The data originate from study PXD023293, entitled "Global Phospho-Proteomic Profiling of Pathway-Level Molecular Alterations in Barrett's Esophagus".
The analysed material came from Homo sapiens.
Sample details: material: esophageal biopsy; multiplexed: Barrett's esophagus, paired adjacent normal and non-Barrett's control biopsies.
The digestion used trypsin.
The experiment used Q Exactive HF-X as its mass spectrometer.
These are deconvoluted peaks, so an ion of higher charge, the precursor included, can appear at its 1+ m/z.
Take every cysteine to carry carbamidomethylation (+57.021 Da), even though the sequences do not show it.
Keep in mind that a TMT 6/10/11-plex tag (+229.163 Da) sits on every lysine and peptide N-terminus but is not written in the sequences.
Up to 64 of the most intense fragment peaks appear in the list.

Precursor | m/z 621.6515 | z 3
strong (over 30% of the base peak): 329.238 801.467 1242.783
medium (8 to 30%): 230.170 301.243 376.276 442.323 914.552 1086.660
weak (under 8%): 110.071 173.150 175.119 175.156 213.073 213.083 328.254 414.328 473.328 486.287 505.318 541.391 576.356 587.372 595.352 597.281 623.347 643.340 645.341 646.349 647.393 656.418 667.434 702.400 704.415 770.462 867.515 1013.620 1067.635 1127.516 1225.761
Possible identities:
1. QQHLSSLQDYMQR	high, 90%
Modified residues: only the fixed ones
Elemental formula: C76[13C]4H128N23[15N]O25S
Bond coverage: 5 of 12
Protein match: Periplakin (PPL, O60437)
Location: 209-221
Neutral mass: 1861.933 Da
Order taken from the database: Q1-Q2, S5-D9, Y10-Q12
Annotation: 110.071 = imm H, 175.119 = y1, 230.170 = tag ion, 486.287 = b2, 595.352 = a3, 597.281 = y4, 623.347 = b3, 1127.516 = y9